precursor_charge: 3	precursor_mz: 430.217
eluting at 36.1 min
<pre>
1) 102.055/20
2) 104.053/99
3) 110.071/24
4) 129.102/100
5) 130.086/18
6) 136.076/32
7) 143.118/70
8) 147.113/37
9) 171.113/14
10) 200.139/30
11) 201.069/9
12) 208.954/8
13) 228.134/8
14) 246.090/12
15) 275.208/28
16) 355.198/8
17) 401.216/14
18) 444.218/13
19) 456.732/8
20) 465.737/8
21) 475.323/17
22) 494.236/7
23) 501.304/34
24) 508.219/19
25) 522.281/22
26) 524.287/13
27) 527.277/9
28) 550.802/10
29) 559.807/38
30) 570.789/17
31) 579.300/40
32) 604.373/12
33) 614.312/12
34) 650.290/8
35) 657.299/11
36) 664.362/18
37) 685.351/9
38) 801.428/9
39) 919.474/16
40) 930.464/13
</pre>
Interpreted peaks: 102.055 -> Imm-E; 104.053 -> Imm-M; 110.071 -> Imm-H; 129.102 -> y1-H2O; 130.086 -> y1-NH3; 136.076 -> Imm-Y; 147.113 -> y1; 200.139 -> int NI-CO; 228.134 -> int NI; 246.090 -> b2; 275.208 -> y2; 355.198 -> int PEK; 401.216 -> y6++; 456.732 -> y7-H2O++; 465.737 -> y7++; 494.236 -> int NIEH; 501.304 -> y4; 522.281 -> y8++; 570.789 -> y9-NH3++; 579.300 -> y9++; 664.362 -> y5; 801.428 -> y6; 930.464 -> y7
Possible identities:
1) MNIEHYPEKK (confident)
Molecular formula: C57H89N15O17S | Precursor neutral mass: 1287.629 Da | Residues whose order the peaks leave open: P7-E8

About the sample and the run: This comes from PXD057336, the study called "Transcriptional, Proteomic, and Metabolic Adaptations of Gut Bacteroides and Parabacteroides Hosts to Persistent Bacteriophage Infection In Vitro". The protease here was trypsin. The instrument in this experiment was Orbitrap Exploris 480; ions were fragmented by HCD.